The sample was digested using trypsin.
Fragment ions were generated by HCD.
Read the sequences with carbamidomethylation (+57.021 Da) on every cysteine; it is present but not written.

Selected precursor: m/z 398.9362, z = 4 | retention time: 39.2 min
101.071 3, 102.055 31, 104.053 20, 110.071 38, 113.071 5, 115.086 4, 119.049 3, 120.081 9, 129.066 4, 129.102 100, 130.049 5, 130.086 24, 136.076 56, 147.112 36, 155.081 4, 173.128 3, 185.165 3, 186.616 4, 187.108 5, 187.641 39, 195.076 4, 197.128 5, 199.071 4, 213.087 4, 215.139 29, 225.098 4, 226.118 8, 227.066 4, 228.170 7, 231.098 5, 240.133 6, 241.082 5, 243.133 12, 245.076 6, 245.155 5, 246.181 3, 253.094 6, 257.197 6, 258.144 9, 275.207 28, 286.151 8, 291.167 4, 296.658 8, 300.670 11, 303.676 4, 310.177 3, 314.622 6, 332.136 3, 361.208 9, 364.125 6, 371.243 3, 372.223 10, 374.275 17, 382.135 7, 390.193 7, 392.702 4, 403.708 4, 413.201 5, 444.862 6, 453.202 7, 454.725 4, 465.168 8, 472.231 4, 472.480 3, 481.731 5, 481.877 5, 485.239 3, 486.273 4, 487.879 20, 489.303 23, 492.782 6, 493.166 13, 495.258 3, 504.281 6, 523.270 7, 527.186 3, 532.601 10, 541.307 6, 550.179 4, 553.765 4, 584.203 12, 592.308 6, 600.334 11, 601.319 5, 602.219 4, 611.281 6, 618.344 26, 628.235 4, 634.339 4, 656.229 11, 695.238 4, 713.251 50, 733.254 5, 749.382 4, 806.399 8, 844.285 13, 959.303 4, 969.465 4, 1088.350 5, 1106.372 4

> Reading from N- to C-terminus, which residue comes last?
Lysine [K].

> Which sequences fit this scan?
LEEDHYGMEDVKK (high, 99%)

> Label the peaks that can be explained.
102.06 [imm(E)]; 104.05 [imm(M)]; 110.07 [imm(H)]; 129.10 [y1-H2O]; 130.09 [y1-NH3]; 136.08 [imm(Y)]; 147.11 [y1]; 187.64 [y3++]; 215.14 [a2]; 225.10 [internal-DH-CO]; 227.07 [internal-ED-H2O]; 228.17 [internal-VK]; 243.13 [b2]; 245.08 [internal-ED]; 245.16 [y4++]; 253.09 [internal-DH]; 257.20 [y2-H2O]; 275.21 [y2]; 300.67 [y5-H2O++]; 364.13 [internal-EDH-H2O]; 374.28 [y3]; 382.14 [internal-EDH]; 403.71 [y7++]; 485.24 [y8++]; 489.30 [y4]; 553.77 [y9++]; 600.33 [y5-H2O]; 601.32 [y5-NH3]; 611.28 [y10++]; 618.34 [y5]; 749.38 [y6]; 806.40 [y7]; 969.47 [y8]